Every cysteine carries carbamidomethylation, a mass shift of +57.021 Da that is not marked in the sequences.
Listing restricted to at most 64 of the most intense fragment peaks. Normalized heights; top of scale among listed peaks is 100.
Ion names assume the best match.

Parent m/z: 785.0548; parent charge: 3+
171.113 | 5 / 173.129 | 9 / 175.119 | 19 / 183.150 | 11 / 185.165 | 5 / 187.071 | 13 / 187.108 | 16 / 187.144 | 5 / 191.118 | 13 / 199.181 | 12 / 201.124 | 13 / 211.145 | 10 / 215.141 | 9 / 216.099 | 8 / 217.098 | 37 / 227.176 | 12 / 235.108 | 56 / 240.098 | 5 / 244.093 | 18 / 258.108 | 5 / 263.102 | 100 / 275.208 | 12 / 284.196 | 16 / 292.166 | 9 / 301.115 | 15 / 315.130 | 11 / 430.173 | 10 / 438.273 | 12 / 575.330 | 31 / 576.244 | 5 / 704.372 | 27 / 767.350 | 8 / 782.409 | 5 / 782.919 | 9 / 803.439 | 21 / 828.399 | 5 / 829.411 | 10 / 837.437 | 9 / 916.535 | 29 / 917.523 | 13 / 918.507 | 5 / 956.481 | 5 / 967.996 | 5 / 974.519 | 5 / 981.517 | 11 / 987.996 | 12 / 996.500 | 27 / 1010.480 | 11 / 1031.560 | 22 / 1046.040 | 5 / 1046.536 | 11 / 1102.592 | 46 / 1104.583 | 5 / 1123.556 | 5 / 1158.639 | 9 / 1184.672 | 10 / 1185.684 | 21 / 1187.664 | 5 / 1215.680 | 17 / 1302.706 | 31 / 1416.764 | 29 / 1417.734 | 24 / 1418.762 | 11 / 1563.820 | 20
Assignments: y2 +KK at 275.208 | y3 +Y at 438.273 | y4 +H at 575.330 | y5 +E at 704.372 | y6 +V at 803.439 | y7 +L at 916.535 | y8 +D at 1031.560 | y9 +A at 1102.592 | y10 +L at 1215.680 | y11 +S at 1302.706 | y12 +N at 1416.764 | y13 +F at 1563.820 | y13(2+) at 782.409 | y17(2+) at 967.996 | y18(2+) +G at 996.500 | y19(2+) +V at 1046.040 | b2 +FD at 263.102 | y14-H2O(2+) at 837.437 | y18-NH3(2+) at 987.996 | a2 at 235.108 | int(SL-CO) at 173.129 | int(GE) at 187.071 | int(SL) at 201.124 | int(EQ-H2O) at 240.098 | int(GGE) at 244.093 | int(EQ) at 258.108 | int(YK) at 292.166 | int(GGGE) at 301.115 | int(GEQ) at 315.130 | int(EHY) at 430.173 | y19(2+) iso1 at 1046.536
Rank 1: FDVGGGEQFNSLADLVEHYKK
How sure: confident
Modified residues: none
Share of listed intensity explained: 64%
Backbone bonds with an ion: 15 of 20
Organism: Dreissena polymorpha

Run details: Derived from Dreissena polymorpha. Proteins were cut into peptides with trypsin. Measured on Q Exactive.